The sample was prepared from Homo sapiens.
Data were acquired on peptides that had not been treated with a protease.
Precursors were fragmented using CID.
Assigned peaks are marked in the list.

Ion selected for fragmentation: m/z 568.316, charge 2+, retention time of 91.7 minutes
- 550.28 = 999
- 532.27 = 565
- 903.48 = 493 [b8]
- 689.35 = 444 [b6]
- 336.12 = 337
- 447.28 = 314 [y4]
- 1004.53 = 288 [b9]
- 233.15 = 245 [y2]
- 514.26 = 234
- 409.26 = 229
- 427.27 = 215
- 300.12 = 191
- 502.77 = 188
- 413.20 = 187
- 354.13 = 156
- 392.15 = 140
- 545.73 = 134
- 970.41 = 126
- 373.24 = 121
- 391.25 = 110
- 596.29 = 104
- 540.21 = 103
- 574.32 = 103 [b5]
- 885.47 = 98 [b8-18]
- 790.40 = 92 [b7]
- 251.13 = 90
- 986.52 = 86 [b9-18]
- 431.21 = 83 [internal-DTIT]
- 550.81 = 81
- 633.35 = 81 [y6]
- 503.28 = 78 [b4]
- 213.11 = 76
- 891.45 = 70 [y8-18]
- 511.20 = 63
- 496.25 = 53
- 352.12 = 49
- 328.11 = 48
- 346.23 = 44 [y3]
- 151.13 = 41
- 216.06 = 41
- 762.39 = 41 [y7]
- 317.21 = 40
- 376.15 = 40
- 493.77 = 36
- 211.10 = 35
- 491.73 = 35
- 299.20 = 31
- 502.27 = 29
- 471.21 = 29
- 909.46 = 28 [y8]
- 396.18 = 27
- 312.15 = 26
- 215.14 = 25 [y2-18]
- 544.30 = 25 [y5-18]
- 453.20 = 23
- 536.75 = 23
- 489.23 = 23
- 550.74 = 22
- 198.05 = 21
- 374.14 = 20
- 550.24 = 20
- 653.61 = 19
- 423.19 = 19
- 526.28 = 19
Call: LLFEADTITL (99%)
Mods: none
Chemical formula: C53H86N10O17
Theoretical neutral mass: 1134.6172 Da
Matched intensity: 34%
Cleavages seen: 8 of 9
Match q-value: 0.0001
Protein's organism: Homo sapiens
Residues the ladder does not order: none